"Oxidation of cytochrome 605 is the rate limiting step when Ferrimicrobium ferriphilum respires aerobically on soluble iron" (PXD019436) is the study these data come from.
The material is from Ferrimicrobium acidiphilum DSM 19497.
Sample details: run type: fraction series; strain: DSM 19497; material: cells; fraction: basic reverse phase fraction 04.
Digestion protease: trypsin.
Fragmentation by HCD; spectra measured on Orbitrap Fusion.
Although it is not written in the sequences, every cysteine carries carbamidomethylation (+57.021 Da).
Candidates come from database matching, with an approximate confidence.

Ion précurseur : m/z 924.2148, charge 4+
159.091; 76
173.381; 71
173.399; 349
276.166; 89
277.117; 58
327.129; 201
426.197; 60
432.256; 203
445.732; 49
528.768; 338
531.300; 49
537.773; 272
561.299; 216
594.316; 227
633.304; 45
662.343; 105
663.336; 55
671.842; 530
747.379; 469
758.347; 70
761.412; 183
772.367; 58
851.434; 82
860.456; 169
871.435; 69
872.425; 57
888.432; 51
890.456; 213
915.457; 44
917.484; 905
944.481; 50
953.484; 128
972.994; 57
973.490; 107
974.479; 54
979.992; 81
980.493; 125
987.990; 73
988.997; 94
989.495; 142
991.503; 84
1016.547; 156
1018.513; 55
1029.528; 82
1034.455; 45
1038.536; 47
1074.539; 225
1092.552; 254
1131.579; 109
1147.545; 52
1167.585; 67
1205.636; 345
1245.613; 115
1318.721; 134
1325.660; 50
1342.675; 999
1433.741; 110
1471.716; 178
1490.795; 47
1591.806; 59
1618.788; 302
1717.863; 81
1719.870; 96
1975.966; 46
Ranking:
#1 RLFNMVETTILDGTQWAVFEPNDVGLWEGVTR - 99%
Chemical formula: C167H253N43O50S
Theoretical neutral mass: 3692.8297 Da
Mass error: +0.1 ppm
Share of listed intensity explained: 85%
Bond coverage: 25 of 31
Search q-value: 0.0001
Protein: Phage tail sheath protein (FEAC_28460, A0A0D8FR14)
Position in protein: 420-451
Protein's organism: Ferrimicrobium acidiphilum
Order not shown by the fragments: R1-N4, G13-T14, G29-V30, T31-R32
Fragment annotation:
y12: 1342.68
y8: 917.48
y12++: 671.84
y6: 747.38
b10: 1205.64
y14: 1618.79
b9-H2O++: 537.77
b9: 1092.55
b10-H2O++: 594.32
b9-H2O: 1074.54
y5: 561.30
b7: 890.46
y4: 432.26
int. PND: 327.13
b6: 761.41
y13: 1471.72
y7: 860.46
y9: 1016.55
b17++ iso1: 989.50
b11: 1318.72
b16++: 953.48
b17-NH3++: 980.49
y11: 1245.61
b12: 1433.74
y10: 1131.58
b8-H2O: 973.49
b5: 662.34
b15: 1719.87
b17++: 989.00
y2: 276.17
b8: 991.50
b18-H2O++: 1029.53
b15-H2O++: 851.43
b17-H2O++: 979.99
y15: 1717.86
immonium W: 159.09
y17++: 987.99
b20-H2O++: 1167.59
int. PNDV: 426.20
b14: 1591.81
int. FE: 277.12
y12-NH3++: 663.34
b8-NH3: 974.48
b16-H2O++: 944.48
y12-NH3: 1325.66
b4: 531.30
b7++: 445.73
b18++: 1038.54